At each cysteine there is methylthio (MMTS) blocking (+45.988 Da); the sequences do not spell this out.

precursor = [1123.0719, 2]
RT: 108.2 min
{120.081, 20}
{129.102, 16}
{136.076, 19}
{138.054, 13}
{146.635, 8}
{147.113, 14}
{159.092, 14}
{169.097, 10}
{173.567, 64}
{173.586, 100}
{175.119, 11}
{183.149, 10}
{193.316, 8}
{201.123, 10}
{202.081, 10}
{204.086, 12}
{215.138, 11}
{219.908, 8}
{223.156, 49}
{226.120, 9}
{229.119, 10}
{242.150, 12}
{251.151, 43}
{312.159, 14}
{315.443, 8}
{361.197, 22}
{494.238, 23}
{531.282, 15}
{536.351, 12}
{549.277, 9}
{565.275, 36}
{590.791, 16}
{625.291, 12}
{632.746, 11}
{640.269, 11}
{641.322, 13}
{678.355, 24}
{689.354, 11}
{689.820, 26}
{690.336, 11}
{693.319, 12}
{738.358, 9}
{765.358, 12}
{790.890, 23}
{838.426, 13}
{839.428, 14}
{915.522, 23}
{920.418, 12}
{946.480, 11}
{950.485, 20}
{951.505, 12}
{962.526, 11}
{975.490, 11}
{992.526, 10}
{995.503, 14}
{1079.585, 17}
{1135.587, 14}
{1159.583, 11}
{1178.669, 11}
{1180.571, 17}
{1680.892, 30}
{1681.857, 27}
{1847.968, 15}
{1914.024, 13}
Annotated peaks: 120.08 is Imm-F | 129.10 is y(1)-H2O | 136.08 is Imm-Y | 147.11 is y(1) | 223.16 is a(2) | 251.15 is b(2) | 361.20 is b(3)-H2O | 494.24 is b(4) | 536.35 is y(4) | 565.28 is b(5) | 590.79 is b(10)^2+ | 625.29 is b(11)-H2O^2+ | 689.82 is b(12)-H2O^2+ | 790.89 is b(14)^2+ | 920.42 is b(8) | 1178.67 is y(10) | 1180.57 is b(10) | 1680.89 is y(14)
Call: HIQDAPEEFISELAEYLIK (0.99)
Elemental formula: C103H157N23O33
Mass error: -1.0 ppm
Bonds covered: 9 of 18
From protein: E3 UFM1-protein ligase 1 (Ufl1, Q8CCJ3)
Position in protein: 489-507
Observed mass: 2244.129 Da
Order not fixed by the main ion series: H1-I2, Q3-D4, P6-E8, S11-A14, Y16-I18

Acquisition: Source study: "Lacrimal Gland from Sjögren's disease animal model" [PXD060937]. Taxon: Mus musculus. Sample details: material: lacrimal gland; strain: BALB/c; health: healthy control; time: 38 weeks of age; extract: urea lysate, S-Trap tryptic digest. Proteins were proteolysed with trypsin. Precursors were fragmented using HCD; instrument: Orbitrap Fusion ETD.